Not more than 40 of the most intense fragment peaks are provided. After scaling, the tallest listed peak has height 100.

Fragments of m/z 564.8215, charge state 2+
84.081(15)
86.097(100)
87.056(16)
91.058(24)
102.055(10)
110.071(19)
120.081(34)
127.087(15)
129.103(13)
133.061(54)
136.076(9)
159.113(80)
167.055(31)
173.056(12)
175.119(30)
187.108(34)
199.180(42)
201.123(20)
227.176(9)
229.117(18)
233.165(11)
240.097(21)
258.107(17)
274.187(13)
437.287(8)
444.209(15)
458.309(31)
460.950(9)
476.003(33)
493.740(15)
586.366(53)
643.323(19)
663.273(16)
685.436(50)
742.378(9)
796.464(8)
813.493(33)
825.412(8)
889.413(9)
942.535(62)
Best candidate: SVEQVQAIVR - secure
Mods: none | Formula: C48H85N15O16 | Calculated monoisotopic mass: 1127.6299 Da | Error: -1.3 ppm | Share of listed intensity explained: 59% | Backbone bonds with an ion: 8 of 9 | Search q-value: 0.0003 | Measured neutral mass: 1127.628 Da
Marked peaks:
84.081(15) ?
86.097(100) L/I immonium
87.056(16) ?
91.058(24) ?
102.055(10) E immonium
110.071(19) ?
120.081(34) ?
127.087(15) ?
129.103(13) ?
133.061(54) ?
136.076(9) ?
159.113(80) a2
167.055(31) ?
173.056(12) ?
175.119(30) y1
187.108(34) b2
199.180(42) ?
201.123(20) VE-CO internal
227.176(9) ?
229.117(18) VE internal
233.165(11) ?
240.097(21) EQ-H2O internal
258.107(17) EQ internal
274.187(13) y2
437.287(8) ?
444.209(15) b4
458.309(31) y4
460.950(9) ?
476.003(33) ?
493.740(15) ?
586.366(53) y5
643.323(19) ?
663.273(16) ?
685.436(50) y6
742.378(9) b7
796.464(8) y7-NH3
813.493(33) y7
825.412(8) ?
889.413(9) ?
942.535(62) y8

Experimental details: The specimen is from Pseudomonas aeruginosa BWHPSA046. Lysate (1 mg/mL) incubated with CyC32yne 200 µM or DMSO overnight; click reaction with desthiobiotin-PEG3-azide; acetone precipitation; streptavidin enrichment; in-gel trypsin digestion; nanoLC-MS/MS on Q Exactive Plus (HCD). The sample: strain: PAO1; material: total cell lysate; extract: streptavidin enrichment of desthiobiotin-clicked proteins. Digestion: trypsin. The data come from Q Exactive Plus. Peaks come from MaxQuant's processed lists, in which most multiply charged fragments are given as 1+.